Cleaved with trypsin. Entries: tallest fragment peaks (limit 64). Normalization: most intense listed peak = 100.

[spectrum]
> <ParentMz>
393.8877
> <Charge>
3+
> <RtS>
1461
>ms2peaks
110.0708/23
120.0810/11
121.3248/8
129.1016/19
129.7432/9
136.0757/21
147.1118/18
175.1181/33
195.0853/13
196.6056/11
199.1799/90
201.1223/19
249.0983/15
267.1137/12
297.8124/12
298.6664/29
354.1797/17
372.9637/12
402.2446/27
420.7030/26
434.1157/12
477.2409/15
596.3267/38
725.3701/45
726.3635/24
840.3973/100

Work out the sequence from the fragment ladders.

Charge 3+ and m/z 393.8877 put the neutral mass of the precursor at 1178.641 Da.

We read the y series from the C-terminus, starting from water plus a proton (19.018):
y1 175.1181: +156.1003 = R
y3 402.2446: +227.1265 = possibly A + R, or L/I + N, or Q + V
y5 596.3267: +194.0821 = possibly G + H
y6 725.3701: +129.0434 = E
y7 840.3973: +115.0272 = D
Gap between the last y ion and the whole peptide (MH+): 339.25 = residues not identified by this step

These steps get as far as <339.25>DE<194.0821><227.1265>R, leaving the gaps open.

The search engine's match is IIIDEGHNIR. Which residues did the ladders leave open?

III accounts for the 339.25 gap (calc. 339.252).
GH accounts for the 194.0821 gap (calc. 194.080).
NI accounts for the 227.1265 gap (calc. 227.127).
Whole peptide: calculated 1178.641 Da, measured 1178.641.

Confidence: 0.99
Matched peaks:
110.0708 → imm(H)
175.1181 → y1
199.1799 → a2
298.6664 → y5++
354.1797 → y6-H2O++
402.2446 → y3
420.7030 → y7++
477.2409 → y8++
596.3267 → y5
725.3701 → y6
840.3973 → y7